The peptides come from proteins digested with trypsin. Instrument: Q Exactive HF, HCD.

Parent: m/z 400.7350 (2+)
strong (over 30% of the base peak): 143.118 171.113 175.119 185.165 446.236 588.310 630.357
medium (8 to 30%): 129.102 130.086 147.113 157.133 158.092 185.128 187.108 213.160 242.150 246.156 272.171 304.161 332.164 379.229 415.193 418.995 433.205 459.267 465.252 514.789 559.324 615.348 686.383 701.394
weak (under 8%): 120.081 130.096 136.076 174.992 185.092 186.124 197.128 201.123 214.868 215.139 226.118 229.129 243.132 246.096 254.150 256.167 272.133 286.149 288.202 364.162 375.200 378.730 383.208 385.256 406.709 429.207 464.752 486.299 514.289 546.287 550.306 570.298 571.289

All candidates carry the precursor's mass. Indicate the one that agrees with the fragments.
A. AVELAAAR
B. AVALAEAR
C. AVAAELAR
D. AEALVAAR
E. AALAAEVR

B; AVALAEAR. Ion matches (b and y): 4 for A, 8 for B, 6 for C, 2 for D and 2 for E.

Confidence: 98%
Peak annotations: [(143.12, "a2"), (157.13, "int(AL-CO)"), (158.09, "y1-NH3"), (171.11, "b2"), (175.12, "y1"), (185.13, "int(AL)"), (229.13, "y2-NH3"), (242.15, "b3"), (246.16, "y2"), (256.17, "int(ALA)"), (375.20, "y3"), (429.21, "y4-NH3"), (446.24, "y4"), (559.32, "y5"), (630.36, "y6")]